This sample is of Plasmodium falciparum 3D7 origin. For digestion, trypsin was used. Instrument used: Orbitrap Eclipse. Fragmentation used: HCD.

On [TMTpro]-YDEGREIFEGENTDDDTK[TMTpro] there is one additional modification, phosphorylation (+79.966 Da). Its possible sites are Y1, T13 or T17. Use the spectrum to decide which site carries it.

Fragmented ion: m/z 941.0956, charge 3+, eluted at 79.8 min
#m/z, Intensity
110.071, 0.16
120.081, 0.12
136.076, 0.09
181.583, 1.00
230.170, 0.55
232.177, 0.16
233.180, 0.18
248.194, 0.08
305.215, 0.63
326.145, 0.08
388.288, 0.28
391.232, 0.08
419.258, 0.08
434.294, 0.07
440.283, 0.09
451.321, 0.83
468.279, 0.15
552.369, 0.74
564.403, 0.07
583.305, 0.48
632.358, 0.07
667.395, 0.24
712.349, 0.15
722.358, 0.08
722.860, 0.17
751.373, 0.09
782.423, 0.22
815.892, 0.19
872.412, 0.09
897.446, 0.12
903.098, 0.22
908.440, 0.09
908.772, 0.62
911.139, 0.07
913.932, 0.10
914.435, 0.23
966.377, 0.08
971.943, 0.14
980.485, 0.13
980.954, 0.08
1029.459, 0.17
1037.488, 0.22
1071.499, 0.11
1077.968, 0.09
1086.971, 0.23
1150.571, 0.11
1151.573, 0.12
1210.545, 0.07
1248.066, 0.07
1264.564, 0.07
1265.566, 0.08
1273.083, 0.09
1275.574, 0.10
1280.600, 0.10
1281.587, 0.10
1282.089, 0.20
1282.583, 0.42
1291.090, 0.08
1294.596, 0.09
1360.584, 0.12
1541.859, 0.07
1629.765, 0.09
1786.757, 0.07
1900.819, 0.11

The site is T13, and the peptide is written [TMTpro]-YDEGREIFEGENT[Phospho]DDDTK[TMTpro]. T13 accounts for y_2 at 552.369, y_3 at 667.395 and y_4 at 782.423, which T17 cannot do. The ions b_1 at 468.279, b_2 at 583.305 and b_3 at 712.349 fit T13 and not Y1.

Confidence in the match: secure
Assigned peaks: 451.32 = y_1 | 552.37 = y_2 | 305.22 = tag ion | 583.31 = b_2 | 667.40 = y_3 | 1037.49 = b_6-NH3 | 782.42 = y_4 | 712.35 = b_3 | 468.28 = b_1 | 980.49 = y_6-H3PO4 | 120.08 = immonium F | 897.45 = y_5 | 1151.57 = b_7-NH3 isotope | 1150.57 = b_7-NH3 | 913.93 = b_13-H3PO4++ | 1280.60 = y_9-H3PO4 | 908.44 = precursor-H3PO4+++ | 136.08 = immonium Y | 440.28 = a_1 | 1629.77 = b_11 | 872.41 = b_12++ | 722.36 = b_9++ | 434.29 = y_1-NH3